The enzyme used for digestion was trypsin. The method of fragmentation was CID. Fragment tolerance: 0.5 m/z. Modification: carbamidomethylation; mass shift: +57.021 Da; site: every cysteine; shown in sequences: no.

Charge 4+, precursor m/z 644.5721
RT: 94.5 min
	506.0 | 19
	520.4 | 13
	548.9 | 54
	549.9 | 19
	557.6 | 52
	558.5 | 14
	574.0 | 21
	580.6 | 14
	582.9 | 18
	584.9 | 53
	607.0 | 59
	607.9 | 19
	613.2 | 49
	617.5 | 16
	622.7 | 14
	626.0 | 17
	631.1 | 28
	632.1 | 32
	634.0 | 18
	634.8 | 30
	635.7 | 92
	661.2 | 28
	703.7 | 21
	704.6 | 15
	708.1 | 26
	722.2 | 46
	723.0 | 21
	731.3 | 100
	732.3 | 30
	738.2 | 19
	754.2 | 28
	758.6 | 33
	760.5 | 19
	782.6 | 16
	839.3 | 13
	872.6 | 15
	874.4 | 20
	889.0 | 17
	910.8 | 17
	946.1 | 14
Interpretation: KVNAEGTVDTVFSEVCTYLDSLK
Certainty: highly likely
Chemical formula: C112H179N27O40S; Monoisotopic mass: 2574.2523 Da; Precursor error: +2.7 ppm; Cleavages seen: 4 of 22; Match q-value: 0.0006; Stretches of unproven order: K1-V8, D9-V11, F12-C16, Y18-K23
Ion assignments:
	506.0 | 19 (none)
	520.4 | 13 (none)
	548.9 | 54 (none)
	549.9 | 19 (none)
	557.6 | 52 (b11²⁺)
	558.5 | 14 (none)
	574.0 | 21 (none)
	580.6 | 14 (none)
	582.9 | 18 (none)
	584.9 | 53 (none)
	607.0 | 59 (none)
	607.9 | 19 (none)
	613.2 | 49 (none)
	617.5 | 16 (none)
	622.7 | 14 (none)
	626.0 | 17 (none)
	631.1 | 28 (none)
	632.1 | 32 (none)
	634.0 | 18 (none)
	634.8 | 30 (none)
	635.7 | 92 (none)
	661.2 | 28 (none)
	703.7 | 21 (none)
	704.6 | 15 (none)
	708.1 | 26 (none)
	722.2 | 46 (none)
	723.0 | 21 (none)
	731.3 | 100 (y12²⁺)
	732.3 | 30 (none)
	738.2 | 19 (y6)
	754.2 | 28 (none)
	758.6 | 33 (none)
	760.5 | 19 (none)
	782.6 | 16 (none)
	839.3 | 13 (y7)
	872.6 | 15 (none)
	874.4 | 20 (none)
	889.0 | 17 (y15²⁺)
	910.8 | 17 (none)
	946.1 | 14 (none)